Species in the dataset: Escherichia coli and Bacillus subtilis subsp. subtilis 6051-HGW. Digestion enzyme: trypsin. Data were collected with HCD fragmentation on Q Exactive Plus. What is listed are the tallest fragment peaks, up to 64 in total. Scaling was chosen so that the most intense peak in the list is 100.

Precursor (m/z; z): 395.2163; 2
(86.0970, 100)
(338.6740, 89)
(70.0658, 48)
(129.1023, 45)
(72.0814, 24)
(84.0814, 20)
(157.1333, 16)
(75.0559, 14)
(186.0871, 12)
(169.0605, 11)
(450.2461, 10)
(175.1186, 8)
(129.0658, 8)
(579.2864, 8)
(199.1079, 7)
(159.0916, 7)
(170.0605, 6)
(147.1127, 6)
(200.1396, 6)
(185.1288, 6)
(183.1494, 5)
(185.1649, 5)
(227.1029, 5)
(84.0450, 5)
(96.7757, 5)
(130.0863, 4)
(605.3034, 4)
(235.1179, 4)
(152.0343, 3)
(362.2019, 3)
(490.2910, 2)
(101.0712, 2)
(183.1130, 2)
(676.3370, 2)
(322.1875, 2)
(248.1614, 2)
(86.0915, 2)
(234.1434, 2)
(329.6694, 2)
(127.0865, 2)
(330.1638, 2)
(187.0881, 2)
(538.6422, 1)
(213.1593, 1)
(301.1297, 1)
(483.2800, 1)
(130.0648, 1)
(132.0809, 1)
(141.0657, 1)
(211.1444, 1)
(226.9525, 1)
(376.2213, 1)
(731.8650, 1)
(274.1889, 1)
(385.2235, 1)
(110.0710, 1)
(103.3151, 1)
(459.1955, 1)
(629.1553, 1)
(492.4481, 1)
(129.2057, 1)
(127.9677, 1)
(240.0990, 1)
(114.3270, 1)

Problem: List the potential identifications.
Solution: LAGWGASK
Est. probability: 90%

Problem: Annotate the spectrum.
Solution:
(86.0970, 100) imm. L/I
(338.6740, 89) y7++
(70.0658, 48) ?
(129.1023, 45) y1-H2O
(72.0814, 24) ?
(84.0814, 20) imm. K-NH3
(157.1333, 16) a2
(75.0559, 14) ?
(186.0871, 12) ?
(169.0605, 11) ?
(450.2461, 10) ?
(175.1186, 8) ?
(129.0658, 8) int. AG
(579.2864, 8) ?
(199.1079, 7) ?
(159.0916, 7) imm. W
(170.0605, 6) ?
(147.1127, 6) y1
(200.1396, 6) ?
(185.1288, 6) b2
(183.1494, 5) ?
(185.1649, 5) ?
(227.1029, 5) ?
(84.0450, 5) ?
(96.7757, 5) ?
(130.0863, 4) y1-NH3
(605.3034, 4) y6
(235.1179, 4) ?
(152.0343, 3) ?
(362.2019, 3) y4
(490.2910, 2) ?
(101.0712, 2) int. AG-CO
(183.1130, 2) ?
(676.3370, 2) y7
(322.1875, 2) ?
(248.1614, 2) ?
(86.0915, 2) ?
(234.1434, 2) y2
(329.6694, 2) y7-H2O++
(127.0865, 2) ?
(330.1638, 2) y7-NH3++
(187.0881, 2) ?
(538.6422, 1) ?
(213.1593, 1) ?
(301.1297, 1) int. GWG
(483.2800, 1) ?
(130.0648, 1) ?
(132.0809, 1) ?
(141.0657, 1) ?
(211.1444, 1) ?
(226.9525, 1) ?
(376.2213, 1) ?
(731.8650, 1) ?
(274.1889, 1) ?
(385.2235, 1) ?
(110.0710, 1) ?
(103.3151, 1) ?
(459.1955, 1) ?
(629.1553, 1) ?
(492.4481, 1) ?
(129.2057, 1) ?
(127.9677, 1) ?
(240.0990, 1) ?
(114.3270, 1) ?

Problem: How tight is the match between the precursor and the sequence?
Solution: The expected m/z is 395.2163, making the error -0.1 ppm.

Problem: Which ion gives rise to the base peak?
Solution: The peak at m/z 86.0970 belongs to imm. L/I, i.e. the immonium ion of leucine or isoleucine.